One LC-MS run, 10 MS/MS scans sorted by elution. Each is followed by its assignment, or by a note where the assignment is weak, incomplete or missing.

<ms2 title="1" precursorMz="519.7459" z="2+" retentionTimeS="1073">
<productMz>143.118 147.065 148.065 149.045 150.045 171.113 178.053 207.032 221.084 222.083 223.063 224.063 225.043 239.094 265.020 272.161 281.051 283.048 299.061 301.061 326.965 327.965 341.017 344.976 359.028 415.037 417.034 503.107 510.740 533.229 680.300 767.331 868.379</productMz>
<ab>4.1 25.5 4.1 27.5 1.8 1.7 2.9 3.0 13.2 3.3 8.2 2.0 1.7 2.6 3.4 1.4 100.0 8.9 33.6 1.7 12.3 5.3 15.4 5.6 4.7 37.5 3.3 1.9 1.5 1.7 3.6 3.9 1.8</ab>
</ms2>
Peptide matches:
#1 GLTSFDQDR: 90%
PTMs: none; Monoisotopic mass: 1037.4778 Da; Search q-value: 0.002
Fragment ions:
533.229  y4
680.300  y5
767.331  y6
868.379  y7
171.113  b2
272.161  b3
143.118  a2
510.740  p-H2O++

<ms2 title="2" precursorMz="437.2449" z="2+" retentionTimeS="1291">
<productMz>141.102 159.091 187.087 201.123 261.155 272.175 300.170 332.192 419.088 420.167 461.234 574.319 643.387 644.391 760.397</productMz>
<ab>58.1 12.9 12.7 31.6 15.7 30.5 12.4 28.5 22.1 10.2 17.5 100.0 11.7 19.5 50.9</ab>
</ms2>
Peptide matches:
#1 IWLEAGGK: 99%
PTMs: none; Monoisotopic mass: 872.4756 Da; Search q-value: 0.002
Fragment ions:
261.155  y3
332.192  y4
461.234  y5
574.319  y6
760.397  y7
300.170  b2
272.175  a2
159.091  imm W

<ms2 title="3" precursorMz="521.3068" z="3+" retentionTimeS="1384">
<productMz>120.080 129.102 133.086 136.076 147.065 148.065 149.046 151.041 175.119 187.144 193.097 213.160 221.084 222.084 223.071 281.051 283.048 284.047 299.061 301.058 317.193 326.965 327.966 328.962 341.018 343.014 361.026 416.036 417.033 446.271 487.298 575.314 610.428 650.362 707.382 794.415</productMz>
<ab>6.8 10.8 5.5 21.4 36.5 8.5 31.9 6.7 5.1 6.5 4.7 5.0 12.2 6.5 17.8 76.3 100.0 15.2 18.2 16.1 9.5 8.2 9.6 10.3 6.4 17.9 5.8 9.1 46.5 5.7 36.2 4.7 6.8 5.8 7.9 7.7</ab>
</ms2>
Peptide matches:
#1 KVLVIGASSGYGLAAR: 90%
PTMs: none; Monoisotopic mass: 1560.8988 Da; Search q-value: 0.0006
Fragment ions:
175.119  y1
317.193  y3
487.298  y5
650.362  y6
707.382  y7
794.415  y8
610.428  b6
136.076  imm Y

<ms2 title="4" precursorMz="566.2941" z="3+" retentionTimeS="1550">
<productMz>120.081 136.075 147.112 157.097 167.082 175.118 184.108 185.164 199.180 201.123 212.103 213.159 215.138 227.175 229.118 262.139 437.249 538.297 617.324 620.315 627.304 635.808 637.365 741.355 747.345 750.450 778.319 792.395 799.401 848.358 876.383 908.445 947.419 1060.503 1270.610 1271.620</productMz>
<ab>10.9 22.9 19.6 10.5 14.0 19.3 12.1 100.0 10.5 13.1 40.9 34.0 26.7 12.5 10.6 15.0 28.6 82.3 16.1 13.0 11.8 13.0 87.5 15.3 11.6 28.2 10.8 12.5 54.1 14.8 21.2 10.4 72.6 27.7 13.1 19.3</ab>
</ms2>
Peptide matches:
#1 VGGDRFDEAIVTYVR: 99%
PTMs: none; Monoisotopic mass: 1695.8580 Da; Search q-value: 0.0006
Fragment ions:
175.118  y1
437.249  y3
538.297  y4
637.365  y5
750.450  y6
799.401  y14++
157.097  b2
747.345  b7
876.383  b8
947.419  b9
1060.503  b10
185.164  int. IV-CO
201.123  int. VT
213.159  int. IV
120.081  imm F
136.075  imm Y

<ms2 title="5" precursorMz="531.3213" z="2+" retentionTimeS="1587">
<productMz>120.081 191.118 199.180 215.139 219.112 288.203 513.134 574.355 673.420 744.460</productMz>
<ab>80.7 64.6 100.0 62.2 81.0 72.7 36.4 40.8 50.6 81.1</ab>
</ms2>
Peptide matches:
#1 FAVAVGSGILK: 90%
PTMs: none; Monoisotopic mass: 1060.6281 Da; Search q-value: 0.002
Fragment ions:
574.355  y6
673.420  y7
744.460  y8
219.112  b2
191.118  a2
120.081  imm F

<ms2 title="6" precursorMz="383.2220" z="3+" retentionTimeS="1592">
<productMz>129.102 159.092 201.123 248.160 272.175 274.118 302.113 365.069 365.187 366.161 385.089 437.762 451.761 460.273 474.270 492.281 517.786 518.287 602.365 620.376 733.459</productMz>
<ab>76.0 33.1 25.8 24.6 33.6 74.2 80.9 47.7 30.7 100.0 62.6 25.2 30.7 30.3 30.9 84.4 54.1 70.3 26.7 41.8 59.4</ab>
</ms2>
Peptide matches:
#1 IDWIKPFTK: 50%
#2 LDWIKPFTK: 50%
The sequence fits with Ile and with Leu.
Fragment ions (best match):
248.160  y2
492.281  y4
620.376  y5
733.459  y6
460.273  y7++
517.786  y8++
129.102  y1-H2O
474.270  y4-H2O
602.365  y5-H2O
451.761  y7-NH3++
201.123  a2
274.118  int. DW-CO
302.113  int. DW
159.092  imm W
518.287  y8++ isotope

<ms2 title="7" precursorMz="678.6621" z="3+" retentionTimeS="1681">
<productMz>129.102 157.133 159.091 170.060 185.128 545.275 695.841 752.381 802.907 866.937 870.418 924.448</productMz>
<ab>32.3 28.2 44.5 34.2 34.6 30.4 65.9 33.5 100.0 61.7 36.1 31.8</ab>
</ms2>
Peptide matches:
#1 WDGATLSVDDMINEGVRR: 90%
PTMs: none; Monoisotopic mass: 2032.9636 Da; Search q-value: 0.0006
Fragment ions:
545.275  y9++
695.841  y12++
752.381  y13++
802.907  y14++
866.937  y16++
924.448  y17++
159.091  imm W

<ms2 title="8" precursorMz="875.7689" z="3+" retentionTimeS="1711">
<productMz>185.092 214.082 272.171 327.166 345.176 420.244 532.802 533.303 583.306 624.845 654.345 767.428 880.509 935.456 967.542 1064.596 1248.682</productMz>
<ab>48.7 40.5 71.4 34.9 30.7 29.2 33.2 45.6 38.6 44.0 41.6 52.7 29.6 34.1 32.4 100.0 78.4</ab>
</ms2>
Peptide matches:
#1 GSSIINTSSVNSDDPSPSLLAYATTK: 90%
PTMs: none; Monoisotopic mass: 2624.2817 Da; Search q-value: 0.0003
Fragment ions:
420.244  y4
583.306  y5
654.345  y6
767.428  y7
880.509  y8
967.542  y9
1064.596  y10
532.802  y10++
1248.682  y12
624.845  y12++
345.176  b4
214.082  b3-H2O
327.166  b4-H2O
185.092  int. PS

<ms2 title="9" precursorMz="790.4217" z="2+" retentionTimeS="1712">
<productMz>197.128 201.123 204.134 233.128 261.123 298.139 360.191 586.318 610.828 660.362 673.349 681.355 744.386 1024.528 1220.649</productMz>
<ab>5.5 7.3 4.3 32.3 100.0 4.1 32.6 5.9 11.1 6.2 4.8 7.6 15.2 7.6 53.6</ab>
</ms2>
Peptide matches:
#1 PYVPVTELSQYVGK: 90%
PTMs: none; Monoisotopic mass: 1578.8294 Da; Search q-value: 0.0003
Fragment ions:
204.134  y2
681.355  y6
1024.528  y9
1220.649  y11
610.828  y11++
660.362  y12++
261.123  b2
360.191  b3
233.128  a2
197.128  int. VP
201.123  int. VT

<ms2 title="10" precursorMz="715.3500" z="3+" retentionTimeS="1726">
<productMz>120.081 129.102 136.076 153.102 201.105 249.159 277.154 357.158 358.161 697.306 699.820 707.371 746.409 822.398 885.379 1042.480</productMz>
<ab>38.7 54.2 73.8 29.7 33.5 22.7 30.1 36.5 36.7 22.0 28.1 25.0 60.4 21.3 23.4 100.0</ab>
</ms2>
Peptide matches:
#1 FKDEIIPMQGYDENGFLK: 60%
Fragment ions:
707.371  y6
822.398  y7
1042.480  y9
699.820  y12++
746.409  b6
129.102  y1-H2O
357.158  int. PMQ
358.161  int. DEI
120.081  imm F
136.076  imm Y

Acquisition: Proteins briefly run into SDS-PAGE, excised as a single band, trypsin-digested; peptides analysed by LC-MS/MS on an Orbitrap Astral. Conditions of this sample: material: biological traces on historical clothing; extract: SDS-PAGE single band, trypsin digest. The proteins were cleaved with trypsin. Instrument | Orbitrap Astral.